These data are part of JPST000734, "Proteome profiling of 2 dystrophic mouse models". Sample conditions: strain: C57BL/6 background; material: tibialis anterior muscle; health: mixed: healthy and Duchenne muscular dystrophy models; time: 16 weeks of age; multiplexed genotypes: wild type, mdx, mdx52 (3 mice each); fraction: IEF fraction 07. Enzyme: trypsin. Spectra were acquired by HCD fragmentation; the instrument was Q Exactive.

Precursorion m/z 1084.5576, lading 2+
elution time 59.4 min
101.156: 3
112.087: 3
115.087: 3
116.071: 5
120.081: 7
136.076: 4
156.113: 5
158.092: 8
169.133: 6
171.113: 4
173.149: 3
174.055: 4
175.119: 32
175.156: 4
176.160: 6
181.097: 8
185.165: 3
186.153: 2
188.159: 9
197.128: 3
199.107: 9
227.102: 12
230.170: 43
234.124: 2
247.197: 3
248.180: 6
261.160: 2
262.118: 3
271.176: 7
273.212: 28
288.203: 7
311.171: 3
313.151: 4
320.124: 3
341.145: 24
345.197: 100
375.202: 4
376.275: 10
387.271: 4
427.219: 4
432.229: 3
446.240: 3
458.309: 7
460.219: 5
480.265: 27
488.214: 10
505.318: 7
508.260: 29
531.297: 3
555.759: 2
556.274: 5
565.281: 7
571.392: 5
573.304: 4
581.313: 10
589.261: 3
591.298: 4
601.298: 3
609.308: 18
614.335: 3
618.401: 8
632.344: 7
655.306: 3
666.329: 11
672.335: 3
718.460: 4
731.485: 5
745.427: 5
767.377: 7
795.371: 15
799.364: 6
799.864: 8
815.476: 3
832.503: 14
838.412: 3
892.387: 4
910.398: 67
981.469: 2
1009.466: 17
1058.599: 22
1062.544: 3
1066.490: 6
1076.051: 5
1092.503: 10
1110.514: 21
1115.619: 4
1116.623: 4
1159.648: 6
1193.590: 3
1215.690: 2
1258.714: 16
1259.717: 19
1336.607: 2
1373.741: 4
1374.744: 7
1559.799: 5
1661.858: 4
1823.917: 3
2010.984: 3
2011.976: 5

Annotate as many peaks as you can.
y1 = 175.12 | y2 = 288.20 | y3 = 387.27 | y4 = 458.31 | y5 = 571.39 | y6 = 718.46 | y7 = 832.50 | y9 = 1058.60 | y10 = 1159.65 | y11 = 1258.71 | y12 = 1373.74 | y14 = 1559.80 | y16 = 1823.92 | b1 = 345.20 | b2 = 508.26 | b3 = 609.31 | b4 = 666.33 | b5 = 795.37 | b6 = 910.40 | b7 = 1009.47 | b8 = 1110.51 | b10 = 1336.61 | y1-NH3 = 158.09 | y2-NH3 = 271.18 | y7-NH3 = 815.48 | b3-H2O = 591.30 | b6-H2O = 892.39 | b8-H2O = 1092.50 | a2 = 480.27 | a3 = 581.31 | a5 = 767.38 | a7 = 981.47 | p-NH3++ = 1076.05 | int. AV = 171.11 | int. TP-H2O = 181.10 | int. TP = 199.11 | int. PE = 227.10 | int. NF-CO = 234.12 | int. FL = 261.16 | int. NF = 262.12 | int. PEN = 341.15 | int. NFL = 375.20 | int. VTPE = 427.22 | int. NFLA = 446.24 | int. PENF = 488.21 | int. PENFL = 601.30 | int. PENFLA = 672.34 | immonium R-NH3 = 112.09 | immonium F = 120.08 | immonium Y = 136.08 | whole tag = 230.17 | y11 M+1 = 1259.72 | y12 M+1 = 1374.74

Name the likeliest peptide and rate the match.
(tmt)-DYTGEDVTPENFLAVLR
Confidence: high, 99%
Other possibilities: n/a

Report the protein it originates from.
Legumain (Lgmn, O89017), residues 104 to 120.

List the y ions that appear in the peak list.
y1, y2, y3, y4, y5, y6, y7, y9, y10, y11, y12, y14 and y16.

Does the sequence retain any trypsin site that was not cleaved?
None were missed.